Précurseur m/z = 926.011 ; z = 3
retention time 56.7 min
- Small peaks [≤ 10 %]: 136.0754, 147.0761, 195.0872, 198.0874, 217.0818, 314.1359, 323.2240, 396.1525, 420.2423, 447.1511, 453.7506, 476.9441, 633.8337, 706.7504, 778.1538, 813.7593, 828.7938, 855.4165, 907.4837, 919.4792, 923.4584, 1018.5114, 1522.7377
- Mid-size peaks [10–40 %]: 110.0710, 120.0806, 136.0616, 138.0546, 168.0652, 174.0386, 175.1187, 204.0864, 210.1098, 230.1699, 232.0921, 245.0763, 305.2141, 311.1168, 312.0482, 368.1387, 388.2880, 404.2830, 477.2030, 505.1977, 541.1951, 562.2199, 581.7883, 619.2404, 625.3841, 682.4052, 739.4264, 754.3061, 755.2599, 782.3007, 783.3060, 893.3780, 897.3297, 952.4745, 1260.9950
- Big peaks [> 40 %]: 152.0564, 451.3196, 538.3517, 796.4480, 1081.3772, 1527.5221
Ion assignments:
* 451.3196 = y1
* 538.3517 = y2
* 625.3841 = y3
* 682.4052 = y4
* 739.4264 = y5
* 796.4480 = y6
* 311.1168 = b2
* 368.1387 = b3
* 505.1977 = b4
* 562.2199 = b5
* 619.2404 = b6
* 782.3007 = b7
* 897.3297 = b8
* 907.4837 = y7-NH3
* 453.7506 = y7-H2O++
* 1081.3772 = b10-H3PO4
* 541.1951 = b10-H3PO4++
* 477.2030 = a4
* 754.3061 = a7
* 195.0872 = int. HG
* 217.0818 = int. DE-CO
* 232.0921 = int. GSS
* 245.0763 = int. DE
* 110.0710 = imm. H
* 120.0806 = imm. F
* 136.0754 = imm. Y
* 305.2141 = intact tag
Best hit: (ac)-MHGHGGYDS(ph)DFS(ph)DDEQGGGSSK(tmtpro)
Assignment confidence: near certain
Chemical formula: C101[13C]7H157N29[15N]2O49P2S | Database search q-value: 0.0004 | From protein: Protein FRA10AC1 homolog (Fra10ac1, Q8BP78) | Residues: 1-22

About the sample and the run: This sample is of Mus musculus origin. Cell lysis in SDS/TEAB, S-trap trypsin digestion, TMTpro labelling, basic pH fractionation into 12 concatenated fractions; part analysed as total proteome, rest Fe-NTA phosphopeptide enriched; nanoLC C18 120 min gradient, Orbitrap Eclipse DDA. Sample details: material: chondrocytes; extract: phosphopeptide enriched (Fe-NTA); fraction: 10. The digestion used trypsin.